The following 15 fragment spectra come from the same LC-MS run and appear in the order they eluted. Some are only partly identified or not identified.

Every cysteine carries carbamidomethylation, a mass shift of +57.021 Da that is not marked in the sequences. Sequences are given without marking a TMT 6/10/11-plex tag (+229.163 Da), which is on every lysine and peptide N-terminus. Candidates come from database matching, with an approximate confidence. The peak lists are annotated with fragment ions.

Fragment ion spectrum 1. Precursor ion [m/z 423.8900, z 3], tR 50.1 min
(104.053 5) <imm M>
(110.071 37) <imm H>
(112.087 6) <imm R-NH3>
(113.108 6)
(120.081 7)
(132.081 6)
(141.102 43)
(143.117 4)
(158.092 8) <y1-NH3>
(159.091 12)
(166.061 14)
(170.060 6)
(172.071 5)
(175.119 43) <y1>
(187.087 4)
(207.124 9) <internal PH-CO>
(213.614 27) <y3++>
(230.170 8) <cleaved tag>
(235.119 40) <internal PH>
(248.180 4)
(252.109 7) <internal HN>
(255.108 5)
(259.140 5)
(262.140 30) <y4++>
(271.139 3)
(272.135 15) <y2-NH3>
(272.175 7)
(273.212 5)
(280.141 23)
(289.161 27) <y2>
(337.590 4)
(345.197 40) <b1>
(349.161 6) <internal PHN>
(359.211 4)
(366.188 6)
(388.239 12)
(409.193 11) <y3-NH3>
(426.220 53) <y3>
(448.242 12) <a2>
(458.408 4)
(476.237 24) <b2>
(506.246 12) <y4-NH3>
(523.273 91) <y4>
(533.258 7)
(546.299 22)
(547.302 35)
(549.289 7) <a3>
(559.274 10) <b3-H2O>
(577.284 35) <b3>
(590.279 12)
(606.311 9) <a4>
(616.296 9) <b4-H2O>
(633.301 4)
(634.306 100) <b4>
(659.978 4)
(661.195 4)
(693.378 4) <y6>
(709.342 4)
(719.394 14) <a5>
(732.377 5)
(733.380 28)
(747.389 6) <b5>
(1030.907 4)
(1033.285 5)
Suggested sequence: DMTGLPHNR, 99%
PTMs: only the fixed ones | Matched intensity: 69% | Observed mass: 1268.648 Da

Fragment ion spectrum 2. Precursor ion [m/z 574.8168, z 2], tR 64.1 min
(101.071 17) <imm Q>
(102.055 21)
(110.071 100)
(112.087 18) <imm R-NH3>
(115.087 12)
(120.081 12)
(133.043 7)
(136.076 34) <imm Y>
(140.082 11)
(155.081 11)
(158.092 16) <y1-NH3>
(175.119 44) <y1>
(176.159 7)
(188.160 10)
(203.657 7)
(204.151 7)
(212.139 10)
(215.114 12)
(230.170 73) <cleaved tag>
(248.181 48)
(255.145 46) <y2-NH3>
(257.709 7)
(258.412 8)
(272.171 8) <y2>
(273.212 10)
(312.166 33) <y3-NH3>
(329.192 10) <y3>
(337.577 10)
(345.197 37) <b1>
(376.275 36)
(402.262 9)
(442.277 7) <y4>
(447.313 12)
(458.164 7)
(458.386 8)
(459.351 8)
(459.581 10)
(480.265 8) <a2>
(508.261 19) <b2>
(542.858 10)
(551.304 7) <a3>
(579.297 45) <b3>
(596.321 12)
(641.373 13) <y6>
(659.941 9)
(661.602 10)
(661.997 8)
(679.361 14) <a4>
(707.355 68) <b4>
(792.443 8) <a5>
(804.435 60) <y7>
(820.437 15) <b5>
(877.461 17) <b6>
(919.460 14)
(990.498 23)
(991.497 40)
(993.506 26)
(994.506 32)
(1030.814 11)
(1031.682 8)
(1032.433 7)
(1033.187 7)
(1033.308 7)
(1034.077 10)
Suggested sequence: DYAQLGPR, 99%
PTMs: only the fixed ones | Matched intensity: 49% | Observed mass: 1147.619 Da

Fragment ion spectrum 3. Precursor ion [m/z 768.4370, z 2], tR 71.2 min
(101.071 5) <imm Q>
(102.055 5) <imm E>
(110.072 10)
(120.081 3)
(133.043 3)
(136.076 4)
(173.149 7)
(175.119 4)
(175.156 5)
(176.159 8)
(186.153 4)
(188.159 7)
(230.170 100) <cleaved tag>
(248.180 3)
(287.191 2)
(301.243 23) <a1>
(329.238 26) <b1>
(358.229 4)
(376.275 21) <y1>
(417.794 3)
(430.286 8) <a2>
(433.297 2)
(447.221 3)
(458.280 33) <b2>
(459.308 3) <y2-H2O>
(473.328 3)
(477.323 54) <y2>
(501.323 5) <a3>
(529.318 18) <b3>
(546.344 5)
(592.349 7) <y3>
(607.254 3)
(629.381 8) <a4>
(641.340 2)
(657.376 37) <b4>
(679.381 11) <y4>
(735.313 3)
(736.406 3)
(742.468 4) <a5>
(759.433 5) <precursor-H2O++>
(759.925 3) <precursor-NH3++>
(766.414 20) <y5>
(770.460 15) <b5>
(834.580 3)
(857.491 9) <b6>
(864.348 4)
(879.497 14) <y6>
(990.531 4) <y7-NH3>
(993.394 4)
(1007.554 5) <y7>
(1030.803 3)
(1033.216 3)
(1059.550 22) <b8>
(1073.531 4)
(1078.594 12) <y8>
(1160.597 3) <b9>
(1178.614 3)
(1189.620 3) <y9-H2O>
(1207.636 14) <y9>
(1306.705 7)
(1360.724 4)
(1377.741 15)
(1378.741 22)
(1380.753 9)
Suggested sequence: VEAQLSSDTK, 99%
PTMs: only the fixed ones | Matched intensity: 74% | Observed mass: 1534.859 Da

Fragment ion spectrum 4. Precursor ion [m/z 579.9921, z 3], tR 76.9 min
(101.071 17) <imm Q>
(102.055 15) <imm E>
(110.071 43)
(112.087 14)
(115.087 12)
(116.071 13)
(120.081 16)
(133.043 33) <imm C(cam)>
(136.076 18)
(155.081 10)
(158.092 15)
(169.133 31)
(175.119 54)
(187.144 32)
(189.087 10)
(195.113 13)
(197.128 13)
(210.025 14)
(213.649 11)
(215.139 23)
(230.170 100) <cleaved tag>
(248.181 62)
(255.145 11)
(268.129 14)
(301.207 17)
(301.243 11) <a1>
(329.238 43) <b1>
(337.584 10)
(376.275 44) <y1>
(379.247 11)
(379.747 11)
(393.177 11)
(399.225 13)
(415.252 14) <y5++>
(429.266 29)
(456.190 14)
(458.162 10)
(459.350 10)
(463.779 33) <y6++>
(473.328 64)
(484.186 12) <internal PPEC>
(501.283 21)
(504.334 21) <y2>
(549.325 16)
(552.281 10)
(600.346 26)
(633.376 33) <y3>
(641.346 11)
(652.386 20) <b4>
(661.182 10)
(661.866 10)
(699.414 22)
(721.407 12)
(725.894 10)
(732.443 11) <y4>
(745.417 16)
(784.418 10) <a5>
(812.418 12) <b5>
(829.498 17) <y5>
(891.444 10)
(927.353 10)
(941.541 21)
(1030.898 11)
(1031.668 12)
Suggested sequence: VPPECPPVEQK, 99%
PTMs: only the fixed ones | Matched intensity: 34% | Observed mass: 1736.954 Da

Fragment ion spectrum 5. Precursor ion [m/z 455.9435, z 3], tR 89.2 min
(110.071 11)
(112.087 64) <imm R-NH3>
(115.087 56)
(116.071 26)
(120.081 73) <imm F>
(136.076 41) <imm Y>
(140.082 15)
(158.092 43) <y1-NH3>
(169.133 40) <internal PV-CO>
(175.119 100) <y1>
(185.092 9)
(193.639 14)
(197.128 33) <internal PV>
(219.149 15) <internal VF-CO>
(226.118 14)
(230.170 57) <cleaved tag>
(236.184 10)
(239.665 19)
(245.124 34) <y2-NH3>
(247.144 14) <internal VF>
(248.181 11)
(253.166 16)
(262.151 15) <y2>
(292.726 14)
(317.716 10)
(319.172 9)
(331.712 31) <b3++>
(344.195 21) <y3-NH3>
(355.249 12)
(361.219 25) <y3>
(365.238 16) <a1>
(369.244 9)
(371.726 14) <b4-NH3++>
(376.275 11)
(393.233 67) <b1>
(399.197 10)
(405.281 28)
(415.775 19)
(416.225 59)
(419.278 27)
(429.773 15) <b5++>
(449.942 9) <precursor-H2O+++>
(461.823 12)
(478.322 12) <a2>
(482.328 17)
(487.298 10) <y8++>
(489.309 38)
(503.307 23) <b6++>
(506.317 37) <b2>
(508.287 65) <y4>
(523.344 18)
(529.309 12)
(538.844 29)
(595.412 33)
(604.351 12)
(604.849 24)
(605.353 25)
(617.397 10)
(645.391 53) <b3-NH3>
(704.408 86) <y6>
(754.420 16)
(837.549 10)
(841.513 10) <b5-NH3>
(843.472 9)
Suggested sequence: YIRPVFVSR, 99%
PTMs: only the fixed ones | Matched intensity: 60% | Observed mass: 1364.809 Da

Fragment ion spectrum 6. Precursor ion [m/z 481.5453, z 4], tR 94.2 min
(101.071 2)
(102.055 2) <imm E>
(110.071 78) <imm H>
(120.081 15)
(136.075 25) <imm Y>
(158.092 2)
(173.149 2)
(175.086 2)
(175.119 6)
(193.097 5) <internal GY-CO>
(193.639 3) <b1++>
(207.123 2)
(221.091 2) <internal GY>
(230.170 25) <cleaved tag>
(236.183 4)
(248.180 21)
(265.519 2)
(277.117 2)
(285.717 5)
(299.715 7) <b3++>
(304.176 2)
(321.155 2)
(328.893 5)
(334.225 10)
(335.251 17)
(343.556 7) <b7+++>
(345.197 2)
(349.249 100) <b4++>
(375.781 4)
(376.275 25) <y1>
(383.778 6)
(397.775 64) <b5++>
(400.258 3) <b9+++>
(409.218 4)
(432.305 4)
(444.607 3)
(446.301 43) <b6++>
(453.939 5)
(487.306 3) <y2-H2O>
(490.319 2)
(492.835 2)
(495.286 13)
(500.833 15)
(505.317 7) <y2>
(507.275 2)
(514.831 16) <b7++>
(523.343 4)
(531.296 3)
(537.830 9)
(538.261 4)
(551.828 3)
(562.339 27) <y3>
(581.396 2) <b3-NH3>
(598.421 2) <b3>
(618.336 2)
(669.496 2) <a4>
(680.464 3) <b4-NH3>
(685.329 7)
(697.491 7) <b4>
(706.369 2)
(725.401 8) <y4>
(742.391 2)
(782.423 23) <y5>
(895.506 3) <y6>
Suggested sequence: RIVVPPHLGYGEK, 99%
PTMs: only the fixed ones | Matched intensity: 71% | Observed mass: 1922.152 Da

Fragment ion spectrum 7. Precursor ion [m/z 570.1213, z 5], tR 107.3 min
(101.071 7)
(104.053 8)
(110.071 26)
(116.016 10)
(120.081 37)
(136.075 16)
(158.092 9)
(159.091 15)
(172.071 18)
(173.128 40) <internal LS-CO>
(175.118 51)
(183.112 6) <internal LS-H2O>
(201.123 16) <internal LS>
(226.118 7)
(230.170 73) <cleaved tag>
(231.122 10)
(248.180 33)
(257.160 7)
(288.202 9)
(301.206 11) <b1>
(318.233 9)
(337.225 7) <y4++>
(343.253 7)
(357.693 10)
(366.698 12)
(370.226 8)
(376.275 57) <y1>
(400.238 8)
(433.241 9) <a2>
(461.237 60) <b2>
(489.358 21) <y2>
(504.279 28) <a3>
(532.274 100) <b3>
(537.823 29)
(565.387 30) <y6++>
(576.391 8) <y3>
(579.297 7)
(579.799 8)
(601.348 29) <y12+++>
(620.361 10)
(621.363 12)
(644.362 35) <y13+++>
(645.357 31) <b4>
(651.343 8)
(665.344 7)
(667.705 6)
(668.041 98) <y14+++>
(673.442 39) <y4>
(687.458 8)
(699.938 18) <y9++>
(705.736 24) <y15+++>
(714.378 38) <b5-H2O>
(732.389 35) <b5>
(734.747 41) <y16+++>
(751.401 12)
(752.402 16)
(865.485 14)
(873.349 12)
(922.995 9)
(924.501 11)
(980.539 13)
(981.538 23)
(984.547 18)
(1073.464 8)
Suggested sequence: ACALSIAESCRPGDKVPSIK, 99%
PTMs: only the fixed ones | Matched intensity: 61% | Observed mass: 2845.570 Da

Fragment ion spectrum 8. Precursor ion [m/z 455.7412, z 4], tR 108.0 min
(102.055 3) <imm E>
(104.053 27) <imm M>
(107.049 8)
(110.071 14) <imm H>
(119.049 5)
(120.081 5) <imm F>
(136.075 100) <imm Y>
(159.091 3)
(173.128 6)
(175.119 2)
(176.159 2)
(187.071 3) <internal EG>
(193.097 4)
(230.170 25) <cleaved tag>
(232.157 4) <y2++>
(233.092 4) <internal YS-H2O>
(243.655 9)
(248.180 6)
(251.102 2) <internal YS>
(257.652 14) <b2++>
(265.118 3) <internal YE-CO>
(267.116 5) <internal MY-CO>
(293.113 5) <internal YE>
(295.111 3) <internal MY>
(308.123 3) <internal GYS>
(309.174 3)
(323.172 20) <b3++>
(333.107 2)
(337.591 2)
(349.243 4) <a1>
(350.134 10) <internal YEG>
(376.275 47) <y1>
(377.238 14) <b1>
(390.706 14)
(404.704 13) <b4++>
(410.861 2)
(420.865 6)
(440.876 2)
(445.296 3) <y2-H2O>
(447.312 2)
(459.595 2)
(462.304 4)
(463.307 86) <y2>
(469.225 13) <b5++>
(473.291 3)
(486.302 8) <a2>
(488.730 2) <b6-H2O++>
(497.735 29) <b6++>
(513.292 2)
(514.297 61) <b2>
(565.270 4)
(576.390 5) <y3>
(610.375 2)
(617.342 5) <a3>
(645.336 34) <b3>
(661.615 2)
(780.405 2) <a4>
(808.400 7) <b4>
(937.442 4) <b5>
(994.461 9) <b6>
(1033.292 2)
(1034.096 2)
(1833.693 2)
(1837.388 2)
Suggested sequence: FHMYEGYSLSK, 99%
PTMs: only the fixed ones | Matched intensity: 85% | Observed mass: 1818.936 Da

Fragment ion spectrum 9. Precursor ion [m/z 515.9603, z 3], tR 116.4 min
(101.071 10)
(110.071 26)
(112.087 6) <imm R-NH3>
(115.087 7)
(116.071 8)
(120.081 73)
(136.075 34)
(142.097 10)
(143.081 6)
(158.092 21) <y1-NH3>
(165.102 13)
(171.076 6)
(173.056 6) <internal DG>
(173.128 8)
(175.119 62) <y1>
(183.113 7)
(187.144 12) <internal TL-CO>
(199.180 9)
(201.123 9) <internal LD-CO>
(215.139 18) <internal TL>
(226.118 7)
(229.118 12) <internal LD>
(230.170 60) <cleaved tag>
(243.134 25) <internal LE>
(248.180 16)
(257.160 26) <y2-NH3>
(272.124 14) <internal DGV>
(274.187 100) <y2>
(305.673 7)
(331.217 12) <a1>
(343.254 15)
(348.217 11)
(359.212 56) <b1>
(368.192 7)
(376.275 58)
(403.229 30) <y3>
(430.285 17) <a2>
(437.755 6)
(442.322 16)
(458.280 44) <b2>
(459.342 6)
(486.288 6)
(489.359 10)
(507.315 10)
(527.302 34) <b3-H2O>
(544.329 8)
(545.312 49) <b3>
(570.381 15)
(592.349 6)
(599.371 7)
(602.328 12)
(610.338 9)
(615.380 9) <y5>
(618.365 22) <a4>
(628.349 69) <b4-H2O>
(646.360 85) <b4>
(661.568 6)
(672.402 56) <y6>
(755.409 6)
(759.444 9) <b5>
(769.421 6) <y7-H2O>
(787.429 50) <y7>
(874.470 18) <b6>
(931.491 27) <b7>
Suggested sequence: EVSTLDGVLEVR, 99%
PTMs: only the fixed ones | Matched intensity: 68% | Observed mass: 1544.859 Da

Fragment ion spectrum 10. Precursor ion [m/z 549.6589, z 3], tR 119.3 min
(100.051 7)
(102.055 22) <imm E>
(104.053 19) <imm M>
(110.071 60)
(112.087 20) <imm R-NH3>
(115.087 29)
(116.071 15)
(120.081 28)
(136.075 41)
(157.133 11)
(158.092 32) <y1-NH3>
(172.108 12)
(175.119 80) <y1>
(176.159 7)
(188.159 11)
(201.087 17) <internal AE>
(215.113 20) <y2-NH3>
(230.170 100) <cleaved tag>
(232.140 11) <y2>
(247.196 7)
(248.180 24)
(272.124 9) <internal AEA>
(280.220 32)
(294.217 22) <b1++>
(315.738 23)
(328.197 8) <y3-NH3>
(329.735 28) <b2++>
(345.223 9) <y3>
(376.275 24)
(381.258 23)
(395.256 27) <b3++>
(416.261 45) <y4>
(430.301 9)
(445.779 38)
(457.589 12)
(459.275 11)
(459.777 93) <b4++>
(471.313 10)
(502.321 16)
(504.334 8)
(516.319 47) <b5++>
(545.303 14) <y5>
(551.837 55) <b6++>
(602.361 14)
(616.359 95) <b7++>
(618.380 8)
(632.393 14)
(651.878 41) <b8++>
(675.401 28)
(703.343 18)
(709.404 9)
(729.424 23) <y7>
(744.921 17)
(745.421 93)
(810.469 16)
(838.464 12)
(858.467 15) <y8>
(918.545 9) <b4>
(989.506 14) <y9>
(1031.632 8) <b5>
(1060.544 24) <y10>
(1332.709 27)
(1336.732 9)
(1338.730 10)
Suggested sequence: KAMEIAEALGR, 99%
PTMs: only the fixed ones | Matched intensity: 55% | Observed mass: 1645.955 Da

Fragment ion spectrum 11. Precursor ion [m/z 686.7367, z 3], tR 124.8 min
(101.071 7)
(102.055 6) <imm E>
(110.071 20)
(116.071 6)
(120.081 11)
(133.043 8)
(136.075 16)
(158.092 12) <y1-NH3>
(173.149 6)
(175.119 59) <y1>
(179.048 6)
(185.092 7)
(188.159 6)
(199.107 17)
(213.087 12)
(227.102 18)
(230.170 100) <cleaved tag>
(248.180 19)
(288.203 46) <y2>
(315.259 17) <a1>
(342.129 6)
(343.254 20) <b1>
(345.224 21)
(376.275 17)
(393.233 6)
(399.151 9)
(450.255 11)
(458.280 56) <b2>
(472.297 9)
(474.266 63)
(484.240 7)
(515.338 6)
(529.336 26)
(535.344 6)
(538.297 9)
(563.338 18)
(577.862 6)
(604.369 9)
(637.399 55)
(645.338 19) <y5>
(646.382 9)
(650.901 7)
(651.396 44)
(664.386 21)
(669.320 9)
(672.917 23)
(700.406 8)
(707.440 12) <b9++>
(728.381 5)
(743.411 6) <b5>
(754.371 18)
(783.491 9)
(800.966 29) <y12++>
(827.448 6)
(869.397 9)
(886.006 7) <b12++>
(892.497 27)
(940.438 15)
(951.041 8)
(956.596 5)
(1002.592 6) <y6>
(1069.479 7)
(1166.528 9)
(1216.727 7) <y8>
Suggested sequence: LDPTSVTLKPMEIR, 99%
PTMs: only the fixed ones | Matched intensity: 37% | Observed mass: 2057.188 Da
Looks chimeric with: YGLTLDPEADSEYLSR [z=3] - b2 450.255, y4 538.297, b3 563.338, b4 664.386, y6 754.371, y7 869.397, b6 892.497, y8 940.438, y9 1069.479, y10 1166.528

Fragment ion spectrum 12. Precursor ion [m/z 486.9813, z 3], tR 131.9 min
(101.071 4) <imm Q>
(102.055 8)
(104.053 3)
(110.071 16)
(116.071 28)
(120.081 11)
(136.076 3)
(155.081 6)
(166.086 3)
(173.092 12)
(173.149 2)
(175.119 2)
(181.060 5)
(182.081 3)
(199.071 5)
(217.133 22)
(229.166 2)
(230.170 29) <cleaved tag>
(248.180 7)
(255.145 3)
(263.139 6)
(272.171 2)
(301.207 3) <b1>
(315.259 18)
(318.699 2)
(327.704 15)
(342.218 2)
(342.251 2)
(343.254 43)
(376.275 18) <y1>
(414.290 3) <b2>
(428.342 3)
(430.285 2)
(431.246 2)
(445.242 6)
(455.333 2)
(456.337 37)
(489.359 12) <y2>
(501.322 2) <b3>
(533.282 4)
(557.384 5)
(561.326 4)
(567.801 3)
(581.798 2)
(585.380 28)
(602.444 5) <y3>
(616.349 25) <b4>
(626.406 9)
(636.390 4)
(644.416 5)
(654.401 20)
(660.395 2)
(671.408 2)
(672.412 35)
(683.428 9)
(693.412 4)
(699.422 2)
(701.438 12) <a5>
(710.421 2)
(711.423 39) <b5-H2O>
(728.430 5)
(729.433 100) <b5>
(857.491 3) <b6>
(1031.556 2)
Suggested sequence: ALSDLQLIK, 99%
PTMs: only the fixed ones | Matched intensity: 37% | Observed mass: 1457.922 Da

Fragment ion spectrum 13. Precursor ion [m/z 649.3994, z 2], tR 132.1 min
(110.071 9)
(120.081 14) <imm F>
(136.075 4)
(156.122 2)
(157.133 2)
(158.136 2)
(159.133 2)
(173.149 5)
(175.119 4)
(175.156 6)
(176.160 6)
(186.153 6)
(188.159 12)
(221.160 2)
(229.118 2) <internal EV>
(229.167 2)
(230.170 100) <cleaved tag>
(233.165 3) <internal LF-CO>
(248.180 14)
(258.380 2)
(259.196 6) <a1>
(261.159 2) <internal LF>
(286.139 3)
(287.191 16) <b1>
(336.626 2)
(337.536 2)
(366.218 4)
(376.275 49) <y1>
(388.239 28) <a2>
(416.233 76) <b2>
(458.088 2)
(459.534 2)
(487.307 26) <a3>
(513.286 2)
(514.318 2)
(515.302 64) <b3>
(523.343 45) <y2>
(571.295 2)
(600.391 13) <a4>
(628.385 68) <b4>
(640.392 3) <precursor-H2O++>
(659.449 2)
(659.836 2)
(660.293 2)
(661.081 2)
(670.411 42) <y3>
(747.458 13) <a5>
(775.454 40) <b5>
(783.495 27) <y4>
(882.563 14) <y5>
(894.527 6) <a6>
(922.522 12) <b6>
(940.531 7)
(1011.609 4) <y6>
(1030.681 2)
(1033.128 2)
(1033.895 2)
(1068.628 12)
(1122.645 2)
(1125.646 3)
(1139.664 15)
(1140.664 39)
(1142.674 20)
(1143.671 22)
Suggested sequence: GEVLFFK, 80%; else GEVIFFK, 15%
Leucine and isoleucine cannot be told apart here.
Observed mass: 1296.784 Da

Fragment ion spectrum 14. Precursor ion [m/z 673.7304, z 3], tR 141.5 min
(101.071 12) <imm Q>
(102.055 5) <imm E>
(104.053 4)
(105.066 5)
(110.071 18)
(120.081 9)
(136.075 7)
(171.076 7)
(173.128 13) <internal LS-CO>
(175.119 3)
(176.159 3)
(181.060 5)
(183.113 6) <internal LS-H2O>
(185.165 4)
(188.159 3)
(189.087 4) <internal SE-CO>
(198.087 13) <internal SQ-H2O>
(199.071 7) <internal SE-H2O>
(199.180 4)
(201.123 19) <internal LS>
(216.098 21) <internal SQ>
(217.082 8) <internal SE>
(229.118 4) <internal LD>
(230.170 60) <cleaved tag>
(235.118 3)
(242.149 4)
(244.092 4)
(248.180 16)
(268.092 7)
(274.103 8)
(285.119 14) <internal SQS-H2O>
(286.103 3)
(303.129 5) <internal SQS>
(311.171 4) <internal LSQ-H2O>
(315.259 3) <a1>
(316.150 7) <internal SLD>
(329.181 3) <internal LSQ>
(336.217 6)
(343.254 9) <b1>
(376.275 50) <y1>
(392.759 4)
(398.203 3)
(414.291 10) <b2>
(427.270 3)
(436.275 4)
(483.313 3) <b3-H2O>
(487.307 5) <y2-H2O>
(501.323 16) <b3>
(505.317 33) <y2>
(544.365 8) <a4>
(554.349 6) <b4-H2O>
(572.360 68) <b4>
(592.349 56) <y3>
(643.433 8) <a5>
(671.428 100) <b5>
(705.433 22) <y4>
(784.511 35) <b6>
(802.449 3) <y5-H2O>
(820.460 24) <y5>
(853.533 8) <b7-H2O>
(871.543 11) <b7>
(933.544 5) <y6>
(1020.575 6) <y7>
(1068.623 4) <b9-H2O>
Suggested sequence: LASAVLSQSLDLSEK, 99%
PTMs: only the fixed ones | Matched intensity: 84% | Observed mass: 2018.169 Da

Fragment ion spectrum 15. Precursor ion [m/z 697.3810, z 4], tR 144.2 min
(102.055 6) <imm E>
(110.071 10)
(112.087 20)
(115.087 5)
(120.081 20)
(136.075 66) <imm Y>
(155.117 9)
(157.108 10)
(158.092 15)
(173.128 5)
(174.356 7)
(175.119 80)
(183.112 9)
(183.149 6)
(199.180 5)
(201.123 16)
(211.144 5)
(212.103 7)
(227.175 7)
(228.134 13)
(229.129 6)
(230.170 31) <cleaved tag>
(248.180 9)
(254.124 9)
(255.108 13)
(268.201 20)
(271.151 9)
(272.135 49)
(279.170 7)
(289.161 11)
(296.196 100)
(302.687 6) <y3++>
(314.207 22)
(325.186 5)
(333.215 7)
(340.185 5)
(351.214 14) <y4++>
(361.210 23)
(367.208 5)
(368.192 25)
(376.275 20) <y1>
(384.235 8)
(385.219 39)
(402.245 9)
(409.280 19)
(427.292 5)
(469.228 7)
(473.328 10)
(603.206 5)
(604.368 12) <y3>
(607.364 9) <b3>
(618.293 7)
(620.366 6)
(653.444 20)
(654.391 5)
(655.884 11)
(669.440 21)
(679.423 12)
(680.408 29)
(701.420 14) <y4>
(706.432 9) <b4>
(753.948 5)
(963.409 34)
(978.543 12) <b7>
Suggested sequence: TYLVSGQPLEEVITYYPPMK, 90%
PTMs: only the fixed ones | Matched intensity: 19% | Observed mass: 2785.495 Da

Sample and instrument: The sample comes from Mus musculus. Experimental condition: material: primary lung fibroblasts; tmt channels: control, hypoosmotic, hyperosmotic, low temperature, high temperature (duplicates) mixed in one run. Digestion: trypsin. Mass spectrometer Q Exactive, fragmentation HCD.